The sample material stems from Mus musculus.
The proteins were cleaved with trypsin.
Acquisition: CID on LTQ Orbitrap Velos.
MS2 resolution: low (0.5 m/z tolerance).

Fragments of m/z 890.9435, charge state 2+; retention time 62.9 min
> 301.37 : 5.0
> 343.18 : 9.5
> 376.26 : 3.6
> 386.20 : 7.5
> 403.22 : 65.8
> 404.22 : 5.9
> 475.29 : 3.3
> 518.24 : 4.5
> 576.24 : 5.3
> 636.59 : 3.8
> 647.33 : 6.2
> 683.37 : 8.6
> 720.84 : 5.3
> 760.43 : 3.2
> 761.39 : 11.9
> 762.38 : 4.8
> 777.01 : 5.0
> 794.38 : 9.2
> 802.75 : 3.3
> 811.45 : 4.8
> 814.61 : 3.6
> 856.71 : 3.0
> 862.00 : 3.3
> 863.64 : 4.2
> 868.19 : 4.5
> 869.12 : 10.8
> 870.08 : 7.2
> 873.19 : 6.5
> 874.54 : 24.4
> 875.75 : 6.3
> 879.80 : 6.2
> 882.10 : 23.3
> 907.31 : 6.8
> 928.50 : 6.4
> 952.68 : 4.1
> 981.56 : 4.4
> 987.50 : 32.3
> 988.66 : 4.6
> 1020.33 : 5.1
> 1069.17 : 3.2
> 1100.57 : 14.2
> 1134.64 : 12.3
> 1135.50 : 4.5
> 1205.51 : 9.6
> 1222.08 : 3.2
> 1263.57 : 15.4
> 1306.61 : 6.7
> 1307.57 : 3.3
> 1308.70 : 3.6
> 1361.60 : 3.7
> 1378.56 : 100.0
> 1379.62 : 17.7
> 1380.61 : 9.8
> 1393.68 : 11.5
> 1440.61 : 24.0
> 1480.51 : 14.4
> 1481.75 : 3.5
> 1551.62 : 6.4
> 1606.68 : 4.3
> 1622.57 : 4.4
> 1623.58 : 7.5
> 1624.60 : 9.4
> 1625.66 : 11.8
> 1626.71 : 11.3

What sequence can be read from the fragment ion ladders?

From precursor m/z 890.9435 and charge 2+, the neutral mass comes to 1779.872 Da.

y series from the C-terminal end, starting value H2O + H+ (19.018):
y2 403.22: +384.20 = a gap that may be C(+125.05) + R (this step gives no order)
y3 518.24: +115.02 = D
y5 794.38: +276.14 = a gap that may be E + F, or E + M(+15.99), or L/I + Y (this step gives no order)
y6 907.31: +112.93 = L/I
y7 1020.33: +113.02 = L/I
y9 1205.51: +185.18 = a gap that may be A + N, or G + Q (this step gives no order)
y10 1306.61: +101.10 = T
y11 1393.68: +87.07 = S
y12 1480.51: +86.83 = S
Final y -> MH+: 300.37 = A with the terminal +229.16

In the b series, reading runs from the N-terminus and begins at a proton (1.007):
b1 301.37: +300.36 = A with the terminal +229.16
b3 475.29: +173.92 = maybe S + S
b4 576.24: +100.95 = T
b6 761.39: +185.15 = a gap that may be A + N, or G + Q (this step gives no order)
b7 874.54: +113.15 = L/I
b8 987.50: +112.96 = L/I
b10 1263.57: +276.07 = a gap that may be E + F, or E + M(+15.99), or L/I + Y (this step gives no order)
b11 1378.56: +114.99 = D
b12 1606.68: +228.12 = C(+125.05)
Remainder from the last b ion to MH+ minus water: 156.19 = R

Result: (+229.16)-ASST[185.15 Da]LL[276.07 Da]DC(+125.05)R, incomplete where a mass is shown. Read L as L or I.

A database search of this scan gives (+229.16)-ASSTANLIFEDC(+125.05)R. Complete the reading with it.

- AN: calculated 185.080, observed 185.15
- FE: calculated 276.111, observed 276.07
Peptide mass: 1779.866 Da (calculated).

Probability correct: 0.99
Assignments: 301.37 b1 | 386.20 y2-NH3 | 403.22 y2 | 404.22 y2+i | 475.29 b3 | 518.24 y3 | 576.24 b4 | 761.39 b6 | 762.38 b6+i | 794.38 y5 | 874.54 b7 | 882.10 prec-H2O^2 | 907.31 y6 | 987.50 b8 | 988.66 b8+i | 1020.33 y7 | 1134.64 b9 or y8 | 1205.51 y9 | 1263.57 b10 | 1306.61 y10 | 1307.57 y10+i | 1361.60 b11-NH3 | 1378.56 b11 | 1379.62 b11+i | 1393.68 y11 | 1480.51 y12 | 1606.68 b12